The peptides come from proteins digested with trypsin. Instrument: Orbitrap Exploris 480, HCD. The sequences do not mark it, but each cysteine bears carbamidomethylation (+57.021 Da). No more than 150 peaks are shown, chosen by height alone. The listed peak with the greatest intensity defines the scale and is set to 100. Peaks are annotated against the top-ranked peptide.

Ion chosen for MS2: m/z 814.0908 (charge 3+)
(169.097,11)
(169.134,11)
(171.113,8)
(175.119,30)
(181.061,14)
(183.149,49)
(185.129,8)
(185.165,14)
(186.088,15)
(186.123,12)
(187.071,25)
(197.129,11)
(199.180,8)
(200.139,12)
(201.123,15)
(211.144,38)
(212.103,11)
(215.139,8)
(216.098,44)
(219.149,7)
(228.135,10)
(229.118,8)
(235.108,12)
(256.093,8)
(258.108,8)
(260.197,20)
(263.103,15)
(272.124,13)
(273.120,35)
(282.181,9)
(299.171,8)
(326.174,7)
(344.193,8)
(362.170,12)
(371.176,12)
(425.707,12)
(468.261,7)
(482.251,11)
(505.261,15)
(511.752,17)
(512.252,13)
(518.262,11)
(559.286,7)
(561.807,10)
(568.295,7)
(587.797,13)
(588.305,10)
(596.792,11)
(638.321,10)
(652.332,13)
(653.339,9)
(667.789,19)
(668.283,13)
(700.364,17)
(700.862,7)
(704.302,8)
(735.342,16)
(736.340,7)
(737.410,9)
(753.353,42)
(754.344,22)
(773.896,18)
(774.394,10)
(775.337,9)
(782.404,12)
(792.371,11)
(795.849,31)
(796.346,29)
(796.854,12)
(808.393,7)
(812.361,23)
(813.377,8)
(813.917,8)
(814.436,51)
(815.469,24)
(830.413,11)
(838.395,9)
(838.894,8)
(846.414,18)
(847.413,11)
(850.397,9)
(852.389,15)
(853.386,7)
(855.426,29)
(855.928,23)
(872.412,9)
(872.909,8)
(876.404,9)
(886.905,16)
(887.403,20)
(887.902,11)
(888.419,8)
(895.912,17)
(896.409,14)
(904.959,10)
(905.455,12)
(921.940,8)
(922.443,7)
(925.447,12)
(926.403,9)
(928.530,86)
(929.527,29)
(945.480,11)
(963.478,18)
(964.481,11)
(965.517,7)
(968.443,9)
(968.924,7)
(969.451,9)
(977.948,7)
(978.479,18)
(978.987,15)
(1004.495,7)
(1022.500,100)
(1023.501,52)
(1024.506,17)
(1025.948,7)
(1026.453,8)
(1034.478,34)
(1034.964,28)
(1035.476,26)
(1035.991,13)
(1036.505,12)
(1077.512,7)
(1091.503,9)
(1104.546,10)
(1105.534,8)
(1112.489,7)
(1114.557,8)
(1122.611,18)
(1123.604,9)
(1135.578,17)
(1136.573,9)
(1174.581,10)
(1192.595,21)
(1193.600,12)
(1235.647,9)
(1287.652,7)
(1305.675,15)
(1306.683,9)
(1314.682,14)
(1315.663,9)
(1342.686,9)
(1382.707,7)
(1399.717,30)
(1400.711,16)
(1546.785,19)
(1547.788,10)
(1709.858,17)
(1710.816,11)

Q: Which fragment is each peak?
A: 505.261 y5, 652.332 y6 +F, 812.361 y7 +C, 925.447 y8 +L, 1022.500 y9 +P, 511.752 y9^2+, 638.321 b7, 753.353 b8 +D, 850.397 b9 +P, 425.707 b9^2+, 963.478 b10 +L, 482.251 b10^2+, 1135.578 b12 +AT, 568.295 b12^2+, 1192.595 b13 +G, 596.792 b13^2+, 1305.675 b14 +L, 1004.495 y9-H2O, 735.342 b8-H2O, 945.480 b10-H2O, 559.286 b12-H2O^2+, 1174.581 b13-H2O, 587.797 b13-H2O^2+, 1287.652 b14-H2O, 258.108 int. GEA, 282.181 int. PLA, 371.176 int. PLC, 512.252 y9^2+ M+1, 653.339 y6 M+1, 736.340 b8-H2O M+1, 964.481 b10 M+1, 1023.501 y9 M+1, 1024.506 y9 M+2, 1136.573 b12 M+1, 1193.600 b13 M+1, 1306.683 b14 M+1

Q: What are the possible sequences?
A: AGHTGTLDPLATGLLPLCFGEATK
Certainty: 99%
Next best: none

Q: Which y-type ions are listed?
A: y5, y6, y7, y8 and y9.

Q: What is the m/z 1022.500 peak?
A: m/z 1022.500 = y9; the last 9 residues (PLCFGEATK), charge 1+.

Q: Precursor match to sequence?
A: We calculate m/z 814.0895, so the error is +1.5 ppm.